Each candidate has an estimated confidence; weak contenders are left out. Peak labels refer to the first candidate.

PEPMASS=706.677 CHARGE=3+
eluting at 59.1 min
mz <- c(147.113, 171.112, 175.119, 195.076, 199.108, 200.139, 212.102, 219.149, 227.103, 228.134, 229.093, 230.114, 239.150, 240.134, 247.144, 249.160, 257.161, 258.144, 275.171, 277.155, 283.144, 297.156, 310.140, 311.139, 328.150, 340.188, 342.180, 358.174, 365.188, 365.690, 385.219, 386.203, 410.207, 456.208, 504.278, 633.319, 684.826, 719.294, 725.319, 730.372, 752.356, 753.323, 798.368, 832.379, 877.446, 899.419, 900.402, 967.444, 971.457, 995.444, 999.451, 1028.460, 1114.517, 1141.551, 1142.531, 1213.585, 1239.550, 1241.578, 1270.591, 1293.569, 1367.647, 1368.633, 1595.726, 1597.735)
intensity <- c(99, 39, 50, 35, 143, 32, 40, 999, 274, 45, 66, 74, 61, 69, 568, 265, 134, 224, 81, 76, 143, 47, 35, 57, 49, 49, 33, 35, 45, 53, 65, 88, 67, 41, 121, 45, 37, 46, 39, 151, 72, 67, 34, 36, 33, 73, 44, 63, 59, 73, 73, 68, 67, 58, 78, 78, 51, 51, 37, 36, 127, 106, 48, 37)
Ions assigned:
147.113,y1
171.112,internal-LG
199.108,internal-PE-CO
212.102,internal-NP
219.149,a2
227.103,internal-PE
228.134,internal-LGG
229.093,internal-GGN
230.114,internal-TQ
247.144,b2
249.160,internal-YL-CO
257.161,y2-H2O
258.144,y2-NH3
275.171,y2
277.155,internal-YL
283.144,internal-FY-CO
310.140,internal-PET-H2O
311.139,internal-FY
328.150,internal-PET
340.188,internal-PEI
342.180,internal-LGGN
358.174,internal-TQQ
365.690,y6²⁺
385.219,y3-H2O
386.203,y3-NH3
410.207,b3
456.208,internal-PETQ
504.278,y4
633.319,y5
730.372,y6
798.368,y14²⁺
877.446,y7
1028.460,y8
1141.551,y9
1213.585,a11
1241.578,b11
1270.591,y10
1367.647,y11
1595.726,y14
Suggested sequence: VFYLGGNPEIEFPETQQK plus a sodium ion in place of a proton (+21.982 Da), site not determined, fairly high, 90%
Precursor neutral mass: 2117.009 Da

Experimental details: Protease: trypsin. Spectra were acquired by HCD fragmentation.